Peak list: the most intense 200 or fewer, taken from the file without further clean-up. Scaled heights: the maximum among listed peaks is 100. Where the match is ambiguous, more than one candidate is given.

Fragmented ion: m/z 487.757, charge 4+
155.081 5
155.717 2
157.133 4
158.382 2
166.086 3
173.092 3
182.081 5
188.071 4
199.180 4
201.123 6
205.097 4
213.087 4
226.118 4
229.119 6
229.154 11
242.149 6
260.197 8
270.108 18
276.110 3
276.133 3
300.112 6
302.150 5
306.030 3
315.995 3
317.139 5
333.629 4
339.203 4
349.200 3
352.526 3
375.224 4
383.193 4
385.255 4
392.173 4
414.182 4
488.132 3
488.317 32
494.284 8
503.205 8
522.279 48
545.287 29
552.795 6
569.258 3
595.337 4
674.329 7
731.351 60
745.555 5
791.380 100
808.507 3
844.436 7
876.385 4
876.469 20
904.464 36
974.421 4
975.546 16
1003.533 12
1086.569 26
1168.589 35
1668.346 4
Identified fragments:
791.380 → b7
731.351 → y6
522.279 → b4
904.464 → b8
545.287 → y4
1086.569 → b10-H2O
876.469 → a8
270.108 → int PGD
1003.533 → b9
229.154 → y2
503.205 → int GEC[+57.0215]R
494.284 → a4
674.329 → y5
844.436 → y7
552.795 → b10^2
201.123 → int VT
229.119 → int DI
155.081 → int PG
317.139 → int C[+57.0215]R
385.255 → y3
383.193 → int PGDL
Sequences that fit:
1) RDIHPGDLVTIGEC[+57.0215]RPL 99%
Modifications: carbamidomethylation on C14
Chemical formula: C83H138N26O26S
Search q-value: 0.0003

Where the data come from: This one is from Caenorhabditis elegans. The sample: strain: syp-4::ha(ie29); gfp::cosa-1(meIs8); genotype: HA-tagged SYP-4, GFP-tagged COSA-1; material: meiotic nuclei from germline; time: young adult (48 hours after L1); medium: peptone-enriched nematode growth medium with E. coli OP50; treatment: bait: anti-HA antibody (SYP-4::HA); extract: anti-HA immunoprecipitation, in-gel digestion. Proteins were proteolysed with chymotrypsin.